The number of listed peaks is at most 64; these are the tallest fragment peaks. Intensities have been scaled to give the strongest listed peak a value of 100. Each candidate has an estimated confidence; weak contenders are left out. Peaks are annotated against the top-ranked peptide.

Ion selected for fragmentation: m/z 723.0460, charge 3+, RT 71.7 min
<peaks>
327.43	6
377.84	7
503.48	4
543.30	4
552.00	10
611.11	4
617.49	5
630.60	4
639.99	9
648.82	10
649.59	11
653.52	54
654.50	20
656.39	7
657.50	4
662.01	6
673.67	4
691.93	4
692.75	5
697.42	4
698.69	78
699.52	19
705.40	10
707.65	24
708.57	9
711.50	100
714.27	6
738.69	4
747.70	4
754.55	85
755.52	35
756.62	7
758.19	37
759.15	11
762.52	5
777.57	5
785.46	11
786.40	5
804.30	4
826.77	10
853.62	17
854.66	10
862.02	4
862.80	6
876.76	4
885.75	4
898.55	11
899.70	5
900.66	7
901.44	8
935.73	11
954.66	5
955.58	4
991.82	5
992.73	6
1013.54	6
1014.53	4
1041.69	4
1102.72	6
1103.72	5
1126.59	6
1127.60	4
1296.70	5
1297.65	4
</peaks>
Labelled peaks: y7^2 at 327.43 | y8^2 at 377.84 | b4 at 543.30 | b11-18^2 at 648.82 | y7 at 653.52 | y7 iso1 at 654.50 | b5 at 656.39 | b5 iso1 at 657.50 | y14^2 at 691.93 | b12-18^2 at 698.69 | b12^2 at 707.65 | y8 at 754.55 | y8 iso1 at 755.52 | b13^2 at 758.19 | b6 at 785.46 | b6 iso1 at 786.40 | y9 at 853.62 | y9 iso1 at 854.66 | b7 at 898.55 | b7 iso1 at 899.70 | y10 at 954.66 | y10 iso1 at 955.58 | b8 at 1013.54 | b8 iso1 at 1014.53 | y11 at 1041.69 | b9 at 1126.59 | b9 iso1 at 1127.60 | b11-18 at 1296.70 | b11-18 iso1 at 1297.65
Peptide: YSEYLELDLSTVTPAIAGPK
Probability: 99%
Chemical formula: C99H155N21O33
Mass error: +3.0 ppm
Share of listed intensity explained: 59%
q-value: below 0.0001
Source protein: Aconitate hydratase (acnA, U1GJL3)
Measured neutral mass: 2166.116 Da

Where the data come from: The sample analysed here came from Cutibacterium granulosum DSM 20700. The protease here was trypsin. Data were collected with CID fragmentation on Orbitrap Fusion Lumos. Expect fragment mass errors of up to 0.5 m/z.